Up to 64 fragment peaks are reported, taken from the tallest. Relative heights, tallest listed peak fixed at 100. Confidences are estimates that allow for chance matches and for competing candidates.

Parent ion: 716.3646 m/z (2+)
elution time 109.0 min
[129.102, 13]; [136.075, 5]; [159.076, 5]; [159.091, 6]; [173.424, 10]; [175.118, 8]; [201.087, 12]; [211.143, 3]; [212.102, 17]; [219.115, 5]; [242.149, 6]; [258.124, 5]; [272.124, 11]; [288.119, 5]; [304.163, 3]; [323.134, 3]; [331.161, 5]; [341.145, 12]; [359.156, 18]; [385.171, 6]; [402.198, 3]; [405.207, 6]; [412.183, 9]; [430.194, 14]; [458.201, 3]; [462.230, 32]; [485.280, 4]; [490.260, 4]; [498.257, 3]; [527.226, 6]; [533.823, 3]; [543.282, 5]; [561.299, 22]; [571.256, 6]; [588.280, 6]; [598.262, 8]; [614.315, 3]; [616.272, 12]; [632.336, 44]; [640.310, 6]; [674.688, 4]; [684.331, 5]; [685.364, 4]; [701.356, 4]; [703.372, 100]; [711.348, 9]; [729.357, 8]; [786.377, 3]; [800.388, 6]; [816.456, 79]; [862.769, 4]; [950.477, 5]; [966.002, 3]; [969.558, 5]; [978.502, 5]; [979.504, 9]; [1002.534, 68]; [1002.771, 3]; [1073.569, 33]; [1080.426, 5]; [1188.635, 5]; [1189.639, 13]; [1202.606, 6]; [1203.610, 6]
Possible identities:
  ASAEAWLAAVGTER, 99%
Theoretical neutral mass: 1430.7154 Da; Share of listed intensity explained: 80%; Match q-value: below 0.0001; Protein: Molecular chaperone Hsp90 (CLOSTASPAR_02932, C0D0Z5); Species: [Clostridium] asparagiforme; Order not fixed by the main ion series: A1-S2
Assignments: y7 = 703.37 | y8 = 816.46 | y9 = 1002.53 | y6 = 632.34 | y10 = 1073.57 | y4 = 462.23 | y5 = 561.30 | b4 = 359.16 | b3-H2O = 212.10 | b5 = 430.19 | b6 = 616.27 | b4-H2O = 341.15 | int(AE) = 201.09 | int(AEA) = 272.12 | b7-H2O = 711.35 | b5-H2O = 412.18 | b7 = 729.36 | y1 = 175.12 | b6-H2O = 598.26 | b8 = 800.39 | y11 iso1 = 1203.61 | imm(W) = 159.09 | int(AAV) = 242.15 | y11 = 1202.61 | a6 = 588.28 | y3 = 405.21 | int(SAE) = 288.12 | a4 = 331.16 | b2 = 159.08 | int(AW) = 258.12 | y5-H2O = 543.28 | a7 = 701.36 | y7-H2O = 685.36 | y6-H2O = 614.32 | y2 = 304.16 | a5 = 402.20 | int(AEAW) = 458.20

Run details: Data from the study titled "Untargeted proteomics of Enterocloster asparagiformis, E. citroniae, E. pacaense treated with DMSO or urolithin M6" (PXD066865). Experimental condition: material: cell lysate; treatment: vehicle (DMSO); time: 4 h. The proteins had been digested by trypsin. Instrument for these spectra: Orbitrap Fusion.